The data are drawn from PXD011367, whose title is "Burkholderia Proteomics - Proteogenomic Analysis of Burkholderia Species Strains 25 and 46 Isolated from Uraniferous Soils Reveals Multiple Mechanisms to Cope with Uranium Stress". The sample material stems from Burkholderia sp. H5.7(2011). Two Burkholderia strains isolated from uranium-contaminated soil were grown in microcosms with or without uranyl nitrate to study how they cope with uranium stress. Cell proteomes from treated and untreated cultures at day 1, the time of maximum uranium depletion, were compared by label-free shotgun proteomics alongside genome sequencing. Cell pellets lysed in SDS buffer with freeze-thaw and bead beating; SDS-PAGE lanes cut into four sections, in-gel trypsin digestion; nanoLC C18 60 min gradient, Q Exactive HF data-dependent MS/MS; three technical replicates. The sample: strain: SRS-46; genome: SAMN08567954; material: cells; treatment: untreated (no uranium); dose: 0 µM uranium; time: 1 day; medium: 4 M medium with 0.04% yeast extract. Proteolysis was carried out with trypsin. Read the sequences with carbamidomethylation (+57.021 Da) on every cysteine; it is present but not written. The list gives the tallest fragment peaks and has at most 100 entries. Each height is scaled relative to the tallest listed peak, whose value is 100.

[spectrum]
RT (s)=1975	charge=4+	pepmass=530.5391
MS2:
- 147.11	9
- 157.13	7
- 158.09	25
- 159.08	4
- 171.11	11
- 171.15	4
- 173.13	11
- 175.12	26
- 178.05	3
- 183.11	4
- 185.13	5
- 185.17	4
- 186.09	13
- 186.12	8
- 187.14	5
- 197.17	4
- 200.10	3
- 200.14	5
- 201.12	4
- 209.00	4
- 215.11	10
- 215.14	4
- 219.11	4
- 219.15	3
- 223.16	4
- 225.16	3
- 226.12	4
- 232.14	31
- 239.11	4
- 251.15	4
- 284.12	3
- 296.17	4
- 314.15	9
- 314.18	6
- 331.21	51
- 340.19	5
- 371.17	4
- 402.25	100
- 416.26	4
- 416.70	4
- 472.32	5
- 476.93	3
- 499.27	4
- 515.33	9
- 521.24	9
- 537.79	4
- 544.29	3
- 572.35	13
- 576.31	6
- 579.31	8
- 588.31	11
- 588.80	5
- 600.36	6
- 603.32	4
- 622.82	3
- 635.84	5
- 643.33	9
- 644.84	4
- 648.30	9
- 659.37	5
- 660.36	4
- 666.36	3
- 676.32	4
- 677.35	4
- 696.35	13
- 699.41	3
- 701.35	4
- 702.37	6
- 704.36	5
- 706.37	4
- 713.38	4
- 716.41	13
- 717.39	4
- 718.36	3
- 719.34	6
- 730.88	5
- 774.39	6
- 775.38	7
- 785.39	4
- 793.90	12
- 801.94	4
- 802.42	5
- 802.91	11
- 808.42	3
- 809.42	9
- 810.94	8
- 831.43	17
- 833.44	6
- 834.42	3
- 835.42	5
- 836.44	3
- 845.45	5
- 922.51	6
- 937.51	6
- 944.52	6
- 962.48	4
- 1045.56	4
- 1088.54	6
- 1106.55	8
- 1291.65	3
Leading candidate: NAQGKPELVHTLN(deam)GSGLAVGR
Probability correct: 0.99
Modified residues: deamidation on N13 | Calculated mass: 2118.1182 Da | Error: +4.3 ppm | Matched intensity: 63% | Bond coverage: 16 of 20 | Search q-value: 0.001 | Precursor neutral mass: 2118.127 Da
Ion assignments:
- 402.25: y4+
- 331.21: y3+
- 232.14: y2+
- 175.12: y1+
- 158.09: a2+
- 831.43: y9+
- 572.35: y6+
- 186.09: b2+
- 716.41: y8+
- 793.90: b16-H2O++
- 171.11: int(GL)
- 802.91: b16++
- 588.31: b11++
- 215.11: y2-NH3+
- 515.33: y5+
- 314.15: b3+
- 579.31: b11-H2O++
- 810.94: y16++
- 186.12: int(GK)
- 157.13: int(LA-CO)
- 774.39: b15++
- 702.37: b13++
- 944.52: y10+
- 314.18: y3-NH3+
- 576.31: int(PELVH)
- 937.51: b9+
- 185.13: int(LA)
- 635.84: b12-H2O++
- 730.88: b14++
- 802.42: y16-NH3++
- 187.14: int(TL-CO)
- 340.19: int(PEL)
- 1045.56: y11+
- 537.79: b10++
- 371.17: b4+
- 239.11: int(HT)
- 801.94: y16-H2O++
- 499.27: b5+
- 215.14: int(TL)
- 200.10: int(AQ)